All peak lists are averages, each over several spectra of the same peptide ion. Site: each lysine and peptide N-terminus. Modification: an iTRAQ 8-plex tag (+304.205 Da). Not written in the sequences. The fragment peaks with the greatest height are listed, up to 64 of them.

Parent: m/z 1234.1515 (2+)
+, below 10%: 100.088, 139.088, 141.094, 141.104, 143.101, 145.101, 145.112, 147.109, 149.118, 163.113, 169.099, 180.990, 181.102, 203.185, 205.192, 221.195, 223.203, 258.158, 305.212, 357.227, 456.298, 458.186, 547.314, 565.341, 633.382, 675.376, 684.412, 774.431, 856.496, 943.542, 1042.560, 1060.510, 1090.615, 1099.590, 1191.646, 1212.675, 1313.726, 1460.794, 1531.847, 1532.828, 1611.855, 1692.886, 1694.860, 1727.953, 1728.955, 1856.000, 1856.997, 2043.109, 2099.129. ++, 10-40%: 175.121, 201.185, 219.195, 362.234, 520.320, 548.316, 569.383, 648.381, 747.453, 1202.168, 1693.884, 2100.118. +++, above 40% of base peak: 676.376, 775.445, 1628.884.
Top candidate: GWQVPAFTLGGEATDIVVM[Oxidation]R
Est. probability: 90%
Modified residues: oxidation on M19
Molecular formula: C104[13C]7H175N28[15N]O32S
Monoisotopic mass: 2466.2884 Da
Share of listed intensity explained: 77%
Cleavages seen: 9 of 19
Assigned peaks: 676.376 -> b(3); 775.445 -> b(4); 1628.884 -> y(16)-CH4SO; 362.234 -> b(1); 548.316 -> b(2); 569.383 -> y(5)-CH4SO; 520.320 -> a(2); 1202.168 -> p-CH4SO++; 747.453 -> a(4); 648.381 -> a(3); 175.121 -> y(1); 1693.884 -> y(16) isotope; 1692.886 -> y(16); 1728.955 -> y(17)-CH4SO isotope; 633.382 -> y(5); 1727.953 -> y(17)-CH4SO; 1099.590 -> y(11)-CH4SO; 305.212 -> intact tag; 856.496 -> y(8)-CH4SO; 141.104 -> internal-PA-CO; 1694.860 -> y(16) 2nd isotope; 1856.997 -> y(18)-CH4SO isotope; 1313.726 -> y(13)-CH4SO; 943.542 -> b(6); 357.227 -> y(3)-CH4SO; 1212.675 -> y(12)-CH4SO; 258.158 -> y(2)-CH4SO; 1090.615 -> b(7); 1856.000 -> y(18)-CH4SO; 169.099 -> internal-PA; 456.298 -> y(4)-CH4SO; 1460.794 -> y(14)-CH4SO; 1042.560 -> y(10)-CH4SO; 684.412 -> y(6)-CH4SO; 1191.646 -> b(8)

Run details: The specimen is from Escherichia coli. The peptide ions were fragmented by HCD.